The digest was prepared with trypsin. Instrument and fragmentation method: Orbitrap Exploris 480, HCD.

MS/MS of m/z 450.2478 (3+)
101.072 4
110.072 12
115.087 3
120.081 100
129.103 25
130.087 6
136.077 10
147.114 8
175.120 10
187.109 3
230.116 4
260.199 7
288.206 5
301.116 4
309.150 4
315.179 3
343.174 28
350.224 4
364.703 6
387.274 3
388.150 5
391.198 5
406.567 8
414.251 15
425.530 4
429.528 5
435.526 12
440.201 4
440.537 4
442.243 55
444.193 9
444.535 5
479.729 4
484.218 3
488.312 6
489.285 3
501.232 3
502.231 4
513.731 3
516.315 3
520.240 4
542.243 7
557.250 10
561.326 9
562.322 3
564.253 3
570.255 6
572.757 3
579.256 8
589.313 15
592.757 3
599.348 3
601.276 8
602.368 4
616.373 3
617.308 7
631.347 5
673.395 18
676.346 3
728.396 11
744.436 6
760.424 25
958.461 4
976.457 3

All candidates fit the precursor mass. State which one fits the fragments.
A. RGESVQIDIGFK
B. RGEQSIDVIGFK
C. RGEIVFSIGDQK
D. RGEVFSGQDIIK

D
The counts of b and y ions that match are 2 for A, 2 for B, 2 for C and 11 for D.

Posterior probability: 99%
Peak labels: 101.07 Imm-Q, 120.08 Imm-F, 129.10 y1-H2O+, 130.09 y1-NH3+, 147.11 y1+, 260.20 y2+, 301.12 int GQD, 315.18 a3+, 343.17 b3+, 388.15 int SGQD, 391.20 int VFSG, 414.25 a4+, 442.24 b4+, 479.73 b9-H2O++, 488.31 y4+, 589.31 b5+, 599.35 y5-NH3+, 616.37 y5+, 673.40 y6+, 676.35 b6+, 760.42 y7+, 976.46 b9+